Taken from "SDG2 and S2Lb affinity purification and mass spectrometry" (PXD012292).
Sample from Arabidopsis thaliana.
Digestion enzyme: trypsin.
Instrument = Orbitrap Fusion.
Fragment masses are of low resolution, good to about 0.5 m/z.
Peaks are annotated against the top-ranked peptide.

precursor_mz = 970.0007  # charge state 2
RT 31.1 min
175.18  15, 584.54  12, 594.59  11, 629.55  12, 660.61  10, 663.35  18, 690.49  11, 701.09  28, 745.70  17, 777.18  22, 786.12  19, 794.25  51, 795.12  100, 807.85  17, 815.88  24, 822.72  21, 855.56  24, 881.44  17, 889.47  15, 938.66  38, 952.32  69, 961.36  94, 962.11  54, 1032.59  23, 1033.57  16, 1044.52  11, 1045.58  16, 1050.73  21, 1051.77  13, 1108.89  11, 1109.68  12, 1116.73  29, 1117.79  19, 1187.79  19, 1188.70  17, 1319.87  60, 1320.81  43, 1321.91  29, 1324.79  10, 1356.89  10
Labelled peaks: 175.18: y1, 584.54: y5, 594.59: y10^2, 889.47: b7, 961.36: precursor-18^2, 1032.59: y9-18, 1033.57: y9-18 13C, 1050.73: y9, 1051.77: y9 13C, 1187.79: y10, 1188.70: y10 13C, 1324.79: y11
Ranked matches:
#1 EIQIMHHLSEHPNVVR (prob. 0.90)
Mods: none
Precursor mass error: -1.3 ppm
Observed mass: 1937.987 Da
Residues whose order the peaks leave open: E1-M5, L8-H11, P12-V15